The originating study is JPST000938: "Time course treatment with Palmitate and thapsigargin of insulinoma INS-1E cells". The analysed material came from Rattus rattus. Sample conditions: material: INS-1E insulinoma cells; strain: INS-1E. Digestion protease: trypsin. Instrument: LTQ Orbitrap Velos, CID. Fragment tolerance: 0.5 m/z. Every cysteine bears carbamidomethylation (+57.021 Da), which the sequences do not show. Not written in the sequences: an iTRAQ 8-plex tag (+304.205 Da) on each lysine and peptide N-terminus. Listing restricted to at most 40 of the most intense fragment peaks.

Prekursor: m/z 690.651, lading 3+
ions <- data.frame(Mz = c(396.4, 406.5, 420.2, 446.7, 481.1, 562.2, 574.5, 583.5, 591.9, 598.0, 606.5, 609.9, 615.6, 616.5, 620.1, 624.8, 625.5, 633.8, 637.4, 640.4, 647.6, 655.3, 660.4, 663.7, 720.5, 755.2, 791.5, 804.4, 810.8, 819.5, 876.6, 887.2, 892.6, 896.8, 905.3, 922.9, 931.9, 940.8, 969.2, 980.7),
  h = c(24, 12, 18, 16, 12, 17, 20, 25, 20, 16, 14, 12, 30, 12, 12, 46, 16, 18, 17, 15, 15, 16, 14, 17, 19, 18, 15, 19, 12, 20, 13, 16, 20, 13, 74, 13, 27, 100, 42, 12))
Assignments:
- 562.2: y6
- 804.4: y8
- 406.5: b1
- 606.5: b3
- 720.5: b4
- 791.5: b5
- 892.6: b6
- 583.5: b9++
- 633.8: b10++
- 755.2: b12++
- 819.5: b13++
- 876.6: b14++
- 940.8: b16++
- 969.2: b17++
- 574.5: b9-H2O++
- 624.8: b10-H2O++
- 905.3: y9 or b15++
Best match: TAENATSGETLEENGAGD (confidence 0.90)
Formula: C75[13C]7H132N23[15N]O38
Monoisotopic mass: 2068.9340 Da
Cleavages seen: 12 of 17
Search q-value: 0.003
Observed mass: 2068.931 Da
Order not fixed by the main ion series: A2-E3, S7-E9, L11-E12, G15-A16